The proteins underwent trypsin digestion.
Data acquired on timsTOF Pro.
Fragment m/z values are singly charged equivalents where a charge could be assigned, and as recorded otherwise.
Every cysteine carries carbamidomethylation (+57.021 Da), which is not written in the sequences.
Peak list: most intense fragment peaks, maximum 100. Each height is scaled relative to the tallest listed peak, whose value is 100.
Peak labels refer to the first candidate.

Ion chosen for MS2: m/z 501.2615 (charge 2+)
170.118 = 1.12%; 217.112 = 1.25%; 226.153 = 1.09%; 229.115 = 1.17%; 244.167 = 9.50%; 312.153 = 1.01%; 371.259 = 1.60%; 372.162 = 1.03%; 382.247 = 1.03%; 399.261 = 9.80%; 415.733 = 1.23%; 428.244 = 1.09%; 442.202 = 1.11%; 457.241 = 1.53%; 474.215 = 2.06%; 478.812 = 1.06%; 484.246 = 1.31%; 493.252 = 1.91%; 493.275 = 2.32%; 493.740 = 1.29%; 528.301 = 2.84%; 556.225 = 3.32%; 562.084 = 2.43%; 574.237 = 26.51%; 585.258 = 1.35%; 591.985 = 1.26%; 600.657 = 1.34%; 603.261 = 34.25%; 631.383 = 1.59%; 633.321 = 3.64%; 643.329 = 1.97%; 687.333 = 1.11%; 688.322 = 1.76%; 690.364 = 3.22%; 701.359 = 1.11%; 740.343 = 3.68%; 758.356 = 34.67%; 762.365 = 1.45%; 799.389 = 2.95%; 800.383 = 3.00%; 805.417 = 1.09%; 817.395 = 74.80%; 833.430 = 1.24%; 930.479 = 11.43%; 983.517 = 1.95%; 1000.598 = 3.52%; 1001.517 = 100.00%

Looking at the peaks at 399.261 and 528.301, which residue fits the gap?
Taking the difference yields 129.040, in agreement with glutamate (E), residue mass 129.043.

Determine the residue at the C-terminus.
K, lysine.

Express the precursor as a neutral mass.
The value is 1000.508 Da, the product of (m/z − 1.00728) and 2.

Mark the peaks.
y2+ +PK	244.17
y4+ +DD	474.22
y5+ +E	603.26
y6+ +K[hydroxyisobutyryl]	817.40
y7+ +L	930.48
b3+ +ALK[hydroxyisobutyryl]	399.26
b4+ +E	528.30
b5+ +D	643.33
b6+ +D	758.36
y2-H2O+	226.15
y5-H2O+	585.26
y6-H2O+	799.39
b6-H2O+	740.34
precursor+	1001.52
internal K[hydroxyisobutyryl]EDD	574.24

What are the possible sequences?
#1 ALK[hydroxyisobutyryl]EDDPK [0.90]

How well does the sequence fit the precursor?
The theoretical value, m/z 501.2611, yields a relative error of +0.8 ppm.

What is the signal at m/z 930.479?
m/z 930.479: y7+, the last 7 residues (LKEDDPK), charge 1+.

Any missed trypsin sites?
Count: 0.